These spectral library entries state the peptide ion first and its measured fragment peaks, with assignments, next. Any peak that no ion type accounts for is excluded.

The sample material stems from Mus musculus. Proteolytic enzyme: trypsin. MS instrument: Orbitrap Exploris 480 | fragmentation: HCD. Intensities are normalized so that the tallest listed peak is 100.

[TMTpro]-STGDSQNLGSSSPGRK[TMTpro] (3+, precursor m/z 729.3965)
305.215 37 intact tag
372.740 13 y4-NH3^2
392.247 32 b1
451.322 21 y1
540.313 10 y8^2
647.420 10 y3-NH3
665.346 100 b4
723.392 20 p-H2O^3
744.472 37 y4-NH3
752.378 25 b5
761.423 92 y12^2
761.498 34 y4
831.504 10 y5-NH3
847.448 13 y14^2
848.532 10 y5
868.437 14 b15^2
880.440 26 b6
897.970 25 y15^2
935.564 14 y6
994.480 28 b7
1022.597 13 y7
1062.592 18 y8-NH3
1079.620 70 y8
1192.705 25 y9
1306.746 16 y10
1521.846 13 y12
Reliability: 99%

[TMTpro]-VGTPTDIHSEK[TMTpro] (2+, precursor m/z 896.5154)
305.216 43 intact tag
314.136 12 int PTD
376.289 45 a1
404.284 55 b1
451.322 50 y1
461.306 36 b2
534.359 30 a3
544.343 13 b3-H2O
562.354 79 b3
580.365 35 y2
667.398 80 y3
804.457 100 y4
875.482 89 b6
887.504 18 p-H2O^2
917.541 50 y5
988.568 37 b7
1032.569 15 y6
1097.639 14 a8
1125.627 15 b8
1230.670 51 y8
1323.694 12 b10-H2O
1341.703 13 b10
1388.735 25 y10
Reliability: 99%

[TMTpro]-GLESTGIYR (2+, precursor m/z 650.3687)
136.076 53 Imm-Y
158.093 16 y1-NH3
175.120 100 y1
321.157 46 y2-NH3
338.183 17 y2
362.238 12 b1
447.328 7 a2
451.268 5 y3
475.322 17 b2
508.290 17 y4
576.370 5 a3
604.366 26 b3
609.338 13 y5
641.362 9 p-H2O^2
673.387 5 b4-H2O
691.395 14 b4
696.371 78 y6
792.444 9 b5
825.414 12 y7
831.457 10 b6-H2O
849.468 68 b6
934.558 13 a7
938.500 10 y8
962.553 29 b7
Reliability: 99%

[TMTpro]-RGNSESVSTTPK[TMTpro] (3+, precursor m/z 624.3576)
274.691 27 y2^2
305.216 8 intact tag
316.695 5 b3^2
325.216 5 y3^2
424.733 14 b5^2
451.322 21 y1
468.250 29 b6^2
517.784 20 b7^2
548.376 100 y2
552.295 5 b8-H2O^2
561.301 26 b8^2
602.819 19 b9-H2O^2
611.824 14 b9^2
649.426 15 y3
653.342 10 b10-H2O^2
662.348 7 b10^2
831.432 5 b5-NH3
837.504 12 y5
848.461 9 b5
907.496 5 a6
935.494 7 b6
1006.566 16 a7
1034.563 6 b7
1093.601 5 a8
1121.589 6 b8
1204.637 5 b9-H2O
1295.695 21 a10
1305.678 7 b10-H2O
1323.694 10 b10
Reliability: 99%

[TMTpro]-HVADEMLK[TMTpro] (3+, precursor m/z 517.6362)
187.072 4 int AD
221.641 26 b1^2
245.078 10 int DE
261.092 3 int EM
271.176 20 b2^2
286.142 3 int VAD
305.215 16 intact tag
306.695 12 b3^2
364.208 80 b4^2
376.119 3 int DEM
414.281 18 a1
419.726 4 b5-H2O^2
428.730 35 b5^2
442.275 100 b1
451.322 74 y1
513.350 6 a2
541.345 17 b2
564.407 50 y2
612.382 9 b3
695.448 16 y3
727.409 16 b4
806.481 3 y4-H2O
856.452 14 b5
939.518 3 y5
1010.557 4 y6
Reliability: 99%

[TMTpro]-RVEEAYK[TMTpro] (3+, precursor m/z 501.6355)
136.076 14 Imm-Y
231.163 5 b1^2
305.215 17 intact tag
345.218 6 b3^2
409.741 7 b4^2
451.322 100 y1
543.360 8 b2-NH3
614.385 10 y2
685.424 6 y3
801.446 6 b4-NH3
818.474 6 b4
1052.576 5 b6
Reliability: 99%